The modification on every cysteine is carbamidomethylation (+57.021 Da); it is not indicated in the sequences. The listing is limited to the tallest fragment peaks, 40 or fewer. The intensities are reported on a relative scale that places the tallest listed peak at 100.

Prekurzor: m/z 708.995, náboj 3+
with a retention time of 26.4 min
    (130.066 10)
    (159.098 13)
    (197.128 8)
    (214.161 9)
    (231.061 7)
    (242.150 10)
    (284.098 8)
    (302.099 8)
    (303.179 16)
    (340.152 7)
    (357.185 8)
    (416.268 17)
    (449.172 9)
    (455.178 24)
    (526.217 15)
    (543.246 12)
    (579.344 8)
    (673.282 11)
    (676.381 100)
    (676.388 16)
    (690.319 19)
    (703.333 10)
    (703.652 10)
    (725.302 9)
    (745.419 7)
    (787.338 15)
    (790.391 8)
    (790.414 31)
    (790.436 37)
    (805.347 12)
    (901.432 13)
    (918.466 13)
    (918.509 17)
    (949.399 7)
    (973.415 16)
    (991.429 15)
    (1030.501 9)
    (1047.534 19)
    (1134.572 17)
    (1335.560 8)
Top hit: QIDDAFDWSEQNPYLQR (confidence 0.99)
Theoretical neutral mass: 2123.9548 Da
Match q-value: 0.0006
Peak labels: 214.161 = a2, 231.061 = DD internal, 242.150 = b2, 302.099 = DDA internal, 303.179 = y2, 340.152 = b3-NH3, 357.185 = b3, 416.268 = y3, 449.172 = DDAF internal, 455.178 = b4-NH3, 526.217 = b5-NH3, 543.246 = b5, 673.282 = b6-NH3, 676.381 = y5, 690.319 = b6, 703.333 = precursor-NH3+++, 787.338 = b7-H2O, 790.414 = y6, 805.347 = b7, 918.466 = y7, 973.415 = b8-H2O, 991.429 = b8, 1030.501 = y8-NH3, 1047.534 = y8, 1134.572 = y9, 1335.560 = b11

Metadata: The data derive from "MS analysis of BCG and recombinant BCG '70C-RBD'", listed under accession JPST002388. The protease used was trypsin. MS used: TripleTOF 5600.